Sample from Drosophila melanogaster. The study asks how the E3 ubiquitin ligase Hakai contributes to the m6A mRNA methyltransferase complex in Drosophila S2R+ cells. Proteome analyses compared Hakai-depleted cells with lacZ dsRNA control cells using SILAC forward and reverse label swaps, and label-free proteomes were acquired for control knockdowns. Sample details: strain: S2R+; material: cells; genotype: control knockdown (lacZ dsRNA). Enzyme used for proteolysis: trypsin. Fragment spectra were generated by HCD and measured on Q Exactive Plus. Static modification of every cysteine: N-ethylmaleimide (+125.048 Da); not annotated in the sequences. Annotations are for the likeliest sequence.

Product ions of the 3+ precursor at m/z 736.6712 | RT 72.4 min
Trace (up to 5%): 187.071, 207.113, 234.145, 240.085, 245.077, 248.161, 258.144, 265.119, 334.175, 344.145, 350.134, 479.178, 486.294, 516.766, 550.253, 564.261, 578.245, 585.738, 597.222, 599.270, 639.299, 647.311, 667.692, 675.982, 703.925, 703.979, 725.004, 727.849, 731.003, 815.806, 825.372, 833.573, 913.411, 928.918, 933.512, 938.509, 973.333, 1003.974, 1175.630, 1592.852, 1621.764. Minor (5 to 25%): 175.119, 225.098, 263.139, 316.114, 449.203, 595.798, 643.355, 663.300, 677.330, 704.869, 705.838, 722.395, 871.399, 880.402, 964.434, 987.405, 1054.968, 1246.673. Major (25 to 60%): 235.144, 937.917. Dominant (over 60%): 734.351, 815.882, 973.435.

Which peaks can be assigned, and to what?
175.119 -> y(1), 187.071 -> int(AD), 235.144 -> a(2), 245.077 -> int(DE), 263.139 -> b(2), 316.114 -> int(ADE), 334.175 -> b(3), 350.134 -> int(YAD), 449.203 -> b(4), 479.178 -> int(YADE), 516.766 -> y(10)++, 550.253 -> a(5), 578.245 -> b(5), 595.798 -> y(12)++, 677.330 -> y(13)++, 705.838 -> y(14)++, 734.351 -> y(15)++, 815.882 -> y(16)++, 871.399 -> y(17)-H2O++, 880.402 -> y(17)++, 928.918 -> y(18)-H2O++, 937.917 -> y(18)++, 964.434 -> y(19)-H2O++, 973.435 -> y(19)++, 1054.968 -> y(20)++

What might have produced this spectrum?
VYADEYGGYGTGSGSTRPSQR
Estimated probability: 99%

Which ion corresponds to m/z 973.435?
The peak at m/z 973.435 is the ion y(19)++, which here means the last 19 residues (ADEYGGYGTGSGSTRPSQR), charge 2+.

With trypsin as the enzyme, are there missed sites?
No, none.

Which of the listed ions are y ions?
y1, y10, y12, y13, y14, y15, y16, y17, y18, y19 and y20.

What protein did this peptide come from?
Bancal protein (HnRNP-K, Q7KHL0), residues 184 to 204; it is shared, with other genes numbering 1.